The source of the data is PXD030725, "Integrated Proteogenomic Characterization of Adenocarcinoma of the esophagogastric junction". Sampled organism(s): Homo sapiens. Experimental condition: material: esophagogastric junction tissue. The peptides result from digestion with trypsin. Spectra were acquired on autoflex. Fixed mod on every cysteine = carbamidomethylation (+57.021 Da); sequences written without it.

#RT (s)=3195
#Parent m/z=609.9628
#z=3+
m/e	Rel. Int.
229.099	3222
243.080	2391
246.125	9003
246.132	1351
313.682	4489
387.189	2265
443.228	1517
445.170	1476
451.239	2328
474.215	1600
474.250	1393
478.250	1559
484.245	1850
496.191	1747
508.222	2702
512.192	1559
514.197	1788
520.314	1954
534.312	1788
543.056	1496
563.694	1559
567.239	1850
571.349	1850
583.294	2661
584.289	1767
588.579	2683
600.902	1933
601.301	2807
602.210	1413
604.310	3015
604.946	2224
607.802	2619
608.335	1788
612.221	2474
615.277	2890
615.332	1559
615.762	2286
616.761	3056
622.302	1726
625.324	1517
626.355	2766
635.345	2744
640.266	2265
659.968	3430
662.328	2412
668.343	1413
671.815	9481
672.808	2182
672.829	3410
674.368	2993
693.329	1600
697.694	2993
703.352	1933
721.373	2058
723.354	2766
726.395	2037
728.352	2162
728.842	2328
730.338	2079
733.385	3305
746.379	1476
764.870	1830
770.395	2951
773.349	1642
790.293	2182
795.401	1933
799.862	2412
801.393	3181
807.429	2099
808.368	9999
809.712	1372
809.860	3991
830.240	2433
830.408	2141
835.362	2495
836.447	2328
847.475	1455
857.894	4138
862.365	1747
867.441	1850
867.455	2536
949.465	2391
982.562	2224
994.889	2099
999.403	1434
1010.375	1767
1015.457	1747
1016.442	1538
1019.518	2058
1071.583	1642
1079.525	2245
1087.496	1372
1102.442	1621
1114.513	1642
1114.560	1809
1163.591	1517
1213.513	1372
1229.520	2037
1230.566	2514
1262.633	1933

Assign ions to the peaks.
478.250 y4, 1015.457 y8, 508.222 y8++, 1114.513 y9, 1229.520 y10, 615.277 y10++, 671.815 y11++, 728.352 y12++, 808.368 y13++, 857.894 y14++, 835.362 y7-NH3, 799.862 y13-NH3++

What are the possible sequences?
IVCILDVYENMHHGK (very strong, 99%)

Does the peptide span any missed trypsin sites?
It has none.